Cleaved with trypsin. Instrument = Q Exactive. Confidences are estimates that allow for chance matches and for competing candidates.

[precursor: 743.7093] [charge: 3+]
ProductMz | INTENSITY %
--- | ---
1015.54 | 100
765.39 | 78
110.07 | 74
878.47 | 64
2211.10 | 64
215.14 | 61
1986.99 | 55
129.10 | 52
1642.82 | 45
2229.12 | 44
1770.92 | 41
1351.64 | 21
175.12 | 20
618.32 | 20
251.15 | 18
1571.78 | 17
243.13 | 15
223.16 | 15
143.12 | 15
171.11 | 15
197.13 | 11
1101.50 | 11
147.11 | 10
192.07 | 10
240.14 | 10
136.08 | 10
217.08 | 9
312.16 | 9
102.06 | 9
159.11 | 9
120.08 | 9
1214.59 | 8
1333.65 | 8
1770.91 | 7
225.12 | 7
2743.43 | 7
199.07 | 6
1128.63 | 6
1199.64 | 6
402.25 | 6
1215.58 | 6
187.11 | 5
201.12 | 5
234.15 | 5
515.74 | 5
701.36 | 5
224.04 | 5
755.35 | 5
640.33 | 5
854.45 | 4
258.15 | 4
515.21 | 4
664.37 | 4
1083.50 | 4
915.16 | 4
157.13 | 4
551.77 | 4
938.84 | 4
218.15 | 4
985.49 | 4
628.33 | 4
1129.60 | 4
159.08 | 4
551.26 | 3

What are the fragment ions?
102.06 [a1] | 110.07 [imm H] | 120.08 [imm F] | 175.12 [y1] | 199.07 [internal SE-H2O] | 201.12 [internal LS] | 215.14 [a2] | 217.08 [internal SE] | 223.16 [internal IH-CO] | 225.12 [b2-H2O] | 240.14 [internal EK-H2O] | 243.13 [b2] | 251.15 [internal IH] | 258.15 [internal EK] | 312.16 [b3-H2O] | 402.25 [y3] | 515.74 [b9++] | 551.26 [b10++] | 618.32 [y5] | 640.33 [b6-H2O] | 664.37 [y11++] | 755.35 [b7-H2O] | 765.39 [y6] | 878.47 [y7] | 985.49 [y17-NH3++] | 1015.54 [y8] | 1083.50 [b10-H2O] | 1101.50 [b10] | 1128.63 [y9] | 1199.64 [y10] | 1214.59 [b11] | 1333.65 [b12-H2O] | 1351.64 [b12] | 1571.78 [y13] | 1642.82 [y14] | 1770.91 [y15] | 1986.99 [y17] | 2229.12 [precursor]

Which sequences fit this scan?
ELSEKADEQAIHIFSENLR - secure

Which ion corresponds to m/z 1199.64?
The peak at m/z 1199.64 belongs to y10, i.e. the last 10 residues (AIHIFSENLR), charge 1+.

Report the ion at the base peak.
You are looking at y8 at m/z 1015.54, which corresponds to the last 8 residues (HIFSENLR), charge 1+.